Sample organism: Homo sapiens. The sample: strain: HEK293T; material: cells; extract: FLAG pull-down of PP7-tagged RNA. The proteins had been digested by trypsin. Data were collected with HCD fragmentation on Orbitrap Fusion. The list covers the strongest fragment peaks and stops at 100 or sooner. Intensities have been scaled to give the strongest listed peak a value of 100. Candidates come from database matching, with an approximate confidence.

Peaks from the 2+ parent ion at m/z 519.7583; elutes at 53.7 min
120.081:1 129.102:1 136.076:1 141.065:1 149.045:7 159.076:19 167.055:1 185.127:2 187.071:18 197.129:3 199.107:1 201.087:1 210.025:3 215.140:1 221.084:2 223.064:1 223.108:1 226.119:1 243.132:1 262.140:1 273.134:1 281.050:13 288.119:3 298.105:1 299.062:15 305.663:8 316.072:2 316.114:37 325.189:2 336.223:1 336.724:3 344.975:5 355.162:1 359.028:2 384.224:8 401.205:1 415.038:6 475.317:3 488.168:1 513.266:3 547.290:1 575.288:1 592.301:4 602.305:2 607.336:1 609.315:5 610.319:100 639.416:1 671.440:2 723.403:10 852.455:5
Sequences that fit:
1. DAEIPEGAAR[Label:13C(6)15N(4)] (prob. 99%)
Elemental formula: C36[13C]6H69N9[15N]4O17 | Monoisotopic mass: 1037.5017 Da | Cleavages seen: 6 of 9 | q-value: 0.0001 | Protein: Insulin receptor substrate 4 (IRS4, O14654) | Location: 675-684 | Organism: Homo sapiens | Observed mass: 1037.502 Da
Ion assignments:
- a2, 159.076
- y1, 185.127
- b2, 187.071
- int AE, 201.087
- int EI-28, 215.140
- int EI, 243.132
- a3, 288.119
- b3-18, 298.105
- y6(2+), 305.663
- b3, 316.114
- int PEGA, 355.162
- y4, 384.224
- y5, 513.266
- y6, 610.319
- y7, 723.403